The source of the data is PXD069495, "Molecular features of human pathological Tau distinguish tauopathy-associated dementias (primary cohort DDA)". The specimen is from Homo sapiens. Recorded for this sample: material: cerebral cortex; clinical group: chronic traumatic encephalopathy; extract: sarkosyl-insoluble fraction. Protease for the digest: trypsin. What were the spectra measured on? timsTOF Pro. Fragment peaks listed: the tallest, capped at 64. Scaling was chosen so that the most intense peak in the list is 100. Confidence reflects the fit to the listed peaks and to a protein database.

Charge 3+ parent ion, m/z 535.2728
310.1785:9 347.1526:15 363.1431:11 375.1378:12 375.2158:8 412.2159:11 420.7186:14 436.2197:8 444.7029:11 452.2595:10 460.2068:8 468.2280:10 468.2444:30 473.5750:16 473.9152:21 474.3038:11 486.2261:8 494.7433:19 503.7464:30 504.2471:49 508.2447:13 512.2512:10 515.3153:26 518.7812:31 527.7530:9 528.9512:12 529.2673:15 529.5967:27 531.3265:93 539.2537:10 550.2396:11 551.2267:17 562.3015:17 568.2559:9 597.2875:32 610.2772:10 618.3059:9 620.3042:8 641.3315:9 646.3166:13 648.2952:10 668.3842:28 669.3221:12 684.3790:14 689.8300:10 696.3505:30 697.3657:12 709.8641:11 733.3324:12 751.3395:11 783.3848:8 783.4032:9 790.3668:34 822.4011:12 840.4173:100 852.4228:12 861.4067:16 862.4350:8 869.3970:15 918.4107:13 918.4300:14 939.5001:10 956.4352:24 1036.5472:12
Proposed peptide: QGHGTSPVGDHGSLVR (99%)
Modifications: none
Elemental formula: C66H106N24O23
Monoisotopic mass: 1602.7863 Da
Mass error: +6.4 ppm
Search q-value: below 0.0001
Protein: Potassium voltage-gated channel subfamily KQT member 2 (KCNQ2, O43526)
Residues: 726-741
Neutral mass: 1602.797 Da
What each peak is:
310.1785 9 ?
347.1526 15 ?
363.1431 11 b_4-NH3
375.1378 12 ?
375.2158 8 ?
412.2159 11 ?
420.7186 14 y_8(2+)
436.2197 8 ?
444.7029 11 ?
452.2595 10 ?
460.2068 8 b_10-NH3(2+)
468.2280 10 ?
468.2444 30 ?
473.5750 16 y_14(3+)
473.9152 21 ?
474.3038 11 y_4
486.2261 8 ?
494.7433 19 ?
503.7464 30 ?
504.2471 49 ?
508.2447 13 ?
512.2512 10 ?
515.3153 26 ?
518.7812 31 y_10(2+)
527.7530 9 ?
528.9512 12 ?
529.2673 15 precursor-H2O(3+)
529.5967 27 precursor-NH3(3+)
531.3265 93 y_5
539.2537 10 ?
550.2396 11 b_6-H2O
551.2267 17 b_6-NH3
562.3015 17 y_11(2+)
568.2559 9 b_6
597.2875 32 ?
610.2772 10 ?
618.3059 9 ?
620.3042 8 ?
641.3315 9 y_13(2+)
646.3166 13 ?
648.2952 10 ?
668.3842 28 y_6
669.3221 12 ?
684.3790 14 ?
689.8300 10 ?
696.3505 30 ?
697.3657 12 ?
709.8641 11 y_14(2+)
733.3324 12 ?
751.3395 11 ?
783.3848 8 ?
783.4032 9 y_7
790.3668 34 ?
822.4011 12 ?
840.4173 100 y_8
852.4228 12 ?
861.4067 16 ?
862.4350 8 ?
869.3970 15 ?
918.4107 13 b_10-H2O
918.4300 14 ?
939.5001 10 y_9
956.4352 24 ?
1036.5472 12 y_10